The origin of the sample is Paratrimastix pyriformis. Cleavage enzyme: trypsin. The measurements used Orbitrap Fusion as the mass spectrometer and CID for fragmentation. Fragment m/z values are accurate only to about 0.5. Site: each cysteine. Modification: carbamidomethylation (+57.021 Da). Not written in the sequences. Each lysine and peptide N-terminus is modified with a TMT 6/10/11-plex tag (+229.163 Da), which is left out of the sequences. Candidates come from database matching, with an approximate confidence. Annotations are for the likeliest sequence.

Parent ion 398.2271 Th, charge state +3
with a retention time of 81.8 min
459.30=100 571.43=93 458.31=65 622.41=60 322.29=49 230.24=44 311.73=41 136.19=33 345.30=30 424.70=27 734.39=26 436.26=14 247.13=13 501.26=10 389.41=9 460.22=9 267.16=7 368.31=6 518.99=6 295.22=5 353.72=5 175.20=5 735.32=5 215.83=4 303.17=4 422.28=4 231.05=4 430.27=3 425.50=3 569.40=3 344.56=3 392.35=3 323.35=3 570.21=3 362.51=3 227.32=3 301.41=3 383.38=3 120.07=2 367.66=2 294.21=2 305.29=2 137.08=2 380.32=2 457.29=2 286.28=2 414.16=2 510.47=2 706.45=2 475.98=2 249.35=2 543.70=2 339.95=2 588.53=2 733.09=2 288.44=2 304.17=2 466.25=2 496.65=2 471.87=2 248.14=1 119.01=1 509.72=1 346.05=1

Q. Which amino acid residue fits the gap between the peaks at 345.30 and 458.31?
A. Delta = 113.01; match: leucine or isoleucine (L/I) (residue mass 113.08).

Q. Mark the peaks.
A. 120.07 imm F | 136.19 imm Y | 175.20 y1 | 311.73 y4(2+) | 322.29 y2 | 345.30 b1 | 424.70 y6(2+) | 430.27 a2 | 436.26 b5(2+) | 458.31 b2 | 459.30 y3 | 460.22 y3 isotope | 501.26 b6-H2O(2+) or b6-NH3(2+) | 571.43 b3 | 622.41 y4 | 734.39 b4

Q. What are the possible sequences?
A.
1. DILYHFR | 99%